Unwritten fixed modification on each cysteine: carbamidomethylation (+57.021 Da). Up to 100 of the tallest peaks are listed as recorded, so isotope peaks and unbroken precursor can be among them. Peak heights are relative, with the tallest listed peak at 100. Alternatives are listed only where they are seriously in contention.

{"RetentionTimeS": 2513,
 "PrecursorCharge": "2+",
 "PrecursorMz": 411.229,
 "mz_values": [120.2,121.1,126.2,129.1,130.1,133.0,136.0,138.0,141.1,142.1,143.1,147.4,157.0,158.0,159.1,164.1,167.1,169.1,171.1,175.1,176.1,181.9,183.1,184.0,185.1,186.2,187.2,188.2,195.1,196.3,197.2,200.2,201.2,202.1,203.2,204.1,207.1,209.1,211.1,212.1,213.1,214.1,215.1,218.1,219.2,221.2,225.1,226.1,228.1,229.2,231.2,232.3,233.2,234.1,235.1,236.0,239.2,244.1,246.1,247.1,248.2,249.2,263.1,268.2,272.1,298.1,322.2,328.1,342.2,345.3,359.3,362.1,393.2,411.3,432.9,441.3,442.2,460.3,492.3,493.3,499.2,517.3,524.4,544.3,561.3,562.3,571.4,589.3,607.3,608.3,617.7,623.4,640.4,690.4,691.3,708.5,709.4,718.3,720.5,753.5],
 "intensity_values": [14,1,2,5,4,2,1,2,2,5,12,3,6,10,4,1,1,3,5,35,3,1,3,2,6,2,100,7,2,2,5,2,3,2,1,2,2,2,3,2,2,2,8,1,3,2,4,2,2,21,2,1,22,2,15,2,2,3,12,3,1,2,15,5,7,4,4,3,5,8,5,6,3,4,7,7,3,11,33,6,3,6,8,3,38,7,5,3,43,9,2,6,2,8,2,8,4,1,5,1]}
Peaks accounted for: 175.1 = y1 +R, 246.1 = y2 +A, 345.3 = y3 +V, 492.3 = y4 +F, 607.3 = y5 +D, 215.1 = b2 +TL, 158.0 = y1-NH3, 229.2 = y2-NH3, 589.3 = y5-H2O, 197.2 = b2-H2O, 187.2 = a2, 120.2 = imm(F), 493.3 = y4 isotope, 608.3 = y5 isotope
Plausible peptides: {"TLDFVAR": "99%"}
Modified residues: none
Molecular formula: C37H60N10O11
Calculated monoisotopic mass: 820.4443 Da
Intensity explained: 45%
Backbone bonds with an ion: 5 of 6
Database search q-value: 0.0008
Organism: Mycolicibacterium smegmatis
Measured neutral mass: 820.443 Da

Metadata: The biological material was derived from Mycolicibacterium smegmatis. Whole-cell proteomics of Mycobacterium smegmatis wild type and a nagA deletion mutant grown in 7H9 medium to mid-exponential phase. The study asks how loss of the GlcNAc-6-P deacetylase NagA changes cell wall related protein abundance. The protease used was trypsin. The spectra were recorded on Orbitrap Fusion. The fragment scans are low resolution (about ±0.5 m/z).